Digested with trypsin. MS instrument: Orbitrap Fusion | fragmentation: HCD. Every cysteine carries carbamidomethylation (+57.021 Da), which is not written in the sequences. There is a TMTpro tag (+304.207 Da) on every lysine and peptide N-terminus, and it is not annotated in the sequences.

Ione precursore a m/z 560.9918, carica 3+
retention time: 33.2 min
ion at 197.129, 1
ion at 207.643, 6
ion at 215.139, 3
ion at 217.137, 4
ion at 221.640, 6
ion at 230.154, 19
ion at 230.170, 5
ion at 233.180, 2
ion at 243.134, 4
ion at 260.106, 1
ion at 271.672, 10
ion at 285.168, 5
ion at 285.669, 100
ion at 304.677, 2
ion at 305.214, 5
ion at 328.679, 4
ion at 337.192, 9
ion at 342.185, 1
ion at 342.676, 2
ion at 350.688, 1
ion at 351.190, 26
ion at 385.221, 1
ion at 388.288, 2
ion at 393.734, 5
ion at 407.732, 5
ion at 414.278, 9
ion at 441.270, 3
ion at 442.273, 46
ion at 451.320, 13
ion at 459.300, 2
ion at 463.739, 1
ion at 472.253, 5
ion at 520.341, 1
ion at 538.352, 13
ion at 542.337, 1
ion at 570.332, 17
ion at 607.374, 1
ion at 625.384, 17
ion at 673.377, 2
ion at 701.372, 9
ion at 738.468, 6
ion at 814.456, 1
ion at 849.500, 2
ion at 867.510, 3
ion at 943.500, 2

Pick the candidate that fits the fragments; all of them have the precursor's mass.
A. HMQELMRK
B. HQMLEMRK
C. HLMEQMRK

B, peptide HQMLEMRK.

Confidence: 90%
Annotated peaks:
451.320 y1
738.468 y3
867.510 y4
442.273 b1
221.640 b1^2
570.332 b2
285.669 b2^2
701.372 b3
351.190 b3^2
814.456 b4
407.732 b4^2
943.500 b5
472.253 b5^2
849.500 y4-H2O
342.185 b3-H2O^2
342.676 b3-NH3^2
463.739 b5-NH3^2
414.278 a1
542.337 a2
673.377 a3
215.139 LE-CO internal
243.134 LE internal
260.106 QM internal
305.214 cleaved tag